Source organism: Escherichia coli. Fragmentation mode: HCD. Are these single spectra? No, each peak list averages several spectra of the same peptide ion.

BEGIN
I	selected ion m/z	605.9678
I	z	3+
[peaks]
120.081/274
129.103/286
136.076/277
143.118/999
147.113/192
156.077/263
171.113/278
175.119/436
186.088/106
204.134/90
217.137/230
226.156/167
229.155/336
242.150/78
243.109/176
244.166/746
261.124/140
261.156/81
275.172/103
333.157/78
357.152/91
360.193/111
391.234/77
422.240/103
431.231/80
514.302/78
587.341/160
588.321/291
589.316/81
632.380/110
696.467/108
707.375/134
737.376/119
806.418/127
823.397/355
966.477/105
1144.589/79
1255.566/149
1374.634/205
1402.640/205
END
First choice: AVGDSLEAQQYGIAFPK + a sodium ion in place of a proton (+21.982 Da) (site open) [90%]
Protein: Glutamine-binding periplasmic protein (glnH, P0AEQ3) | Position in protein: 197-213
Peak identities:
| m/z | ion |
|---|---|
| 120.081 | imm. F |
| 129.103 | y_1-18 |
| 136.076 | imm. Y |
| 143.118 | a_2 |
| 147.113 | y_1 |
| 171.113 | b_2 |
| 226.156 | y_2-18 |
| 242.150 | internal GIA |
| 244.166 | y_2 |
| 391.234 | y_3 |
| 632.380 | y_6 |
| 737.376 | y_13^2+ |
| 823.397 | y_15^2+ |